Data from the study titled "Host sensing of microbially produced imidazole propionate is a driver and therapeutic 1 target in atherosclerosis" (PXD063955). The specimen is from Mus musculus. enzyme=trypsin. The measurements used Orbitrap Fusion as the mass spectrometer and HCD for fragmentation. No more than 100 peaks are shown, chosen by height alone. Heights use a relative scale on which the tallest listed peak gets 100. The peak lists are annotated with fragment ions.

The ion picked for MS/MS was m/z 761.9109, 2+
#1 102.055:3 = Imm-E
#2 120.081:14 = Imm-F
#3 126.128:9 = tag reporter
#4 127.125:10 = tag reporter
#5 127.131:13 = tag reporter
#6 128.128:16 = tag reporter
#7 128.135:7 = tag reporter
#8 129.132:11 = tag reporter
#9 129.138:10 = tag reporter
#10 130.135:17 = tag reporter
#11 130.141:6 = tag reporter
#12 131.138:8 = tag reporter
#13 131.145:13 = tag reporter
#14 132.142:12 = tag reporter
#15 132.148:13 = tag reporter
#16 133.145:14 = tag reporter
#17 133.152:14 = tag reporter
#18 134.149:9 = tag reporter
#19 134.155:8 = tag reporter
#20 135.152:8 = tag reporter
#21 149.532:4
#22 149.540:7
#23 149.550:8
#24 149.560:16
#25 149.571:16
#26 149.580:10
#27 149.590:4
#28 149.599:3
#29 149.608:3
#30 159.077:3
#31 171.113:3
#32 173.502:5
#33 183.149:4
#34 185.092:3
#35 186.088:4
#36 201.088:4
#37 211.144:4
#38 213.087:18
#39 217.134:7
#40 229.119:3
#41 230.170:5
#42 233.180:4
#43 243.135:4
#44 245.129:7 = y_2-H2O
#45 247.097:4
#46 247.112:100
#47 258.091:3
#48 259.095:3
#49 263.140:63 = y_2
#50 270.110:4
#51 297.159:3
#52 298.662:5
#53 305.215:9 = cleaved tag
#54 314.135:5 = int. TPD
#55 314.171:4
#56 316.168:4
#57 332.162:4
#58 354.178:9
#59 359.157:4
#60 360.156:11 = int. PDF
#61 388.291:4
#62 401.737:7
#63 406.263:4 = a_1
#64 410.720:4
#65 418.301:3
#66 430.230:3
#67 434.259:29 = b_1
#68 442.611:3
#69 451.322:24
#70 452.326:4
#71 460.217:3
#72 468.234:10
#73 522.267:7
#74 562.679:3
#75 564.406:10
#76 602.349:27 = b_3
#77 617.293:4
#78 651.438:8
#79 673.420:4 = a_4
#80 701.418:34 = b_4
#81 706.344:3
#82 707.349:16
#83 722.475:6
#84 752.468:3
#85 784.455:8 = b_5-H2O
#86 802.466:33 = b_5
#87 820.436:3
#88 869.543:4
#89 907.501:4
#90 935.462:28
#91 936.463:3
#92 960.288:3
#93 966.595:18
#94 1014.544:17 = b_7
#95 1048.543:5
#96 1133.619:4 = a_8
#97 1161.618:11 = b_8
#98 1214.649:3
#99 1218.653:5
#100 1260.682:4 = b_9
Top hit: (tmtpro)-EPAVTPDFVPF 99%
PTMs: a TMTpro tag on the N-terminus
Mass error: +2.1 ppm
Matched intensity: 50%
Bond coverage: 7 of 10
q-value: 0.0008
Protein match: Uncharacterized protein KIAA2013 (Kiaa2013, Q91X21)
Species: Mus musculus
Specificity: one end was not made by the enzyme
Residues whose order the peaks leave open: P2-A3, P6-D7, P10-F11